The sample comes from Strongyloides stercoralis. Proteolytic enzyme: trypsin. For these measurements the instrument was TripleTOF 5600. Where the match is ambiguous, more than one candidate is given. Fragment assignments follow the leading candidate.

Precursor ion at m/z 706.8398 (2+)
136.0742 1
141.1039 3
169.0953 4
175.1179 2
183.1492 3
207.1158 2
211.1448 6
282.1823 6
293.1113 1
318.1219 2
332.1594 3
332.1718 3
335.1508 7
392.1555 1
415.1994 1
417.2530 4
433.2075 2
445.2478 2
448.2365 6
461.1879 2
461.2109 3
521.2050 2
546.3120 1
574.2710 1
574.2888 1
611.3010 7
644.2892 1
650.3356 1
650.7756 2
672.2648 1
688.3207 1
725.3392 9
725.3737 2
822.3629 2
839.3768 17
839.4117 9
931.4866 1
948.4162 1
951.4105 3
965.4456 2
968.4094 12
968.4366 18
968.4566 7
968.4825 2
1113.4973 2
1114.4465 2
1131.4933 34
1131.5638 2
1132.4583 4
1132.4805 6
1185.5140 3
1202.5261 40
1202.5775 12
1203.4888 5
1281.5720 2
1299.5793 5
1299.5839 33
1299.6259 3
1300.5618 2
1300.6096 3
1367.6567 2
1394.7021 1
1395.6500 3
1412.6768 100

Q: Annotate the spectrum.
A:
175.1179 y1
335.1508 y2
448.2365 y3
611.3010 y4
725.3392 y5
839.3768 y6
968.4366 y7
1131.4933 y8
1202.5261 y9
1299.5793 y10
211.1448 b2
282.1823 b3
445.2478 b4
574.2888 b5
688.3207 b6
965.4456 b8
318.1219 y2-NH3
822.3629 y6-NH3
951.4105 y7-NH3
1113.4973 y8-H2O
1114.4465 y8-NH3
1185.5140 y9-NH3
1281.5720 y10-H2O
948.4162 b8-NH3
183.1492 a2
417.2530 a4
1412.6768 precursor
332.1594 int(PAY)
392.1555 int(NNY)
136.0742 imm Y

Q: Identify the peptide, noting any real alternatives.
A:
* LPAYENNYIC(cam)R (99%)

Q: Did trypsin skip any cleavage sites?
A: Missed cleavages: none.

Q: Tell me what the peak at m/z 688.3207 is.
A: The peak at m/z 688.3207 is b6: the first 6 residues (LPAYEN), charge 1+.

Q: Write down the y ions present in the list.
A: y1, y2, y3, y4, y5, y6, y7, y8, y9 and y10.